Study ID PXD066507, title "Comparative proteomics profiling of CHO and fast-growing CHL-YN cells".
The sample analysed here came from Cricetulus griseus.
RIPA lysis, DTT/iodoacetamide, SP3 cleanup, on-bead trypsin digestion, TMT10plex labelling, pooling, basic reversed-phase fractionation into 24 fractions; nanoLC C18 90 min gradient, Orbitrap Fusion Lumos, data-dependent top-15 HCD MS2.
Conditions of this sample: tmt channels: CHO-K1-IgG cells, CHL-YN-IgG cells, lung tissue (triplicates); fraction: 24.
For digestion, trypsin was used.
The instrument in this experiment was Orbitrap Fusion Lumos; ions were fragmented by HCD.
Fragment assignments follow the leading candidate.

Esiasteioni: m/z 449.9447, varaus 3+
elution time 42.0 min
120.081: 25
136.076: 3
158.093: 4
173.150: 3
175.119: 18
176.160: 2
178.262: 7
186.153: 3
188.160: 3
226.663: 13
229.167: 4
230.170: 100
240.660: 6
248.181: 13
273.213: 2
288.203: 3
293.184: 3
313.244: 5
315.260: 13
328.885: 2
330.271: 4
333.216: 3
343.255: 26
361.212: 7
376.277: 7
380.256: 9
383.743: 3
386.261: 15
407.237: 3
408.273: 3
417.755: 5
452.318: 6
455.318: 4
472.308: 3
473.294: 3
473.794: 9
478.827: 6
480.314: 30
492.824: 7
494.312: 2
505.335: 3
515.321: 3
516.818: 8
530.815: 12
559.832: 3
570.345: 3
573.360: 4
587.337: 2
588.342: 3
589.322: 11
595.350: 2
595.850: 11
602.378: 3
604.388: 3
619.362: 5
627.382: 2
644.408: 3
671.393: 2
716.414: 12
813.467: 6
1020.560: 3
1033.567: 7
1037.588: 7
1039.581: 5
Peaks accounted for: 175.12 (y1), 288.20 (y2), 380.26 (y4(2+)), 494.31 (y6(2+)), 361.21 (b1), 589.32 (b3), 473.79 (b4(2+)), 530.82 (b5(2+)), 158.09 (y1-NH3), 333.22 (a1), 230.17 (whole tag)
Candidates:
1. (+229.16)-MIDK(+229.16)NLR	95%
Modified residues: a TMT 6/10/11-plex tag on the N-terminus and a TMT 6/10/11-plex tag on K4; Molecular formula: C53[13C]8H108N14[15N]2O15S; Intensity explained: 35%; Cleavages seen: 5 of 6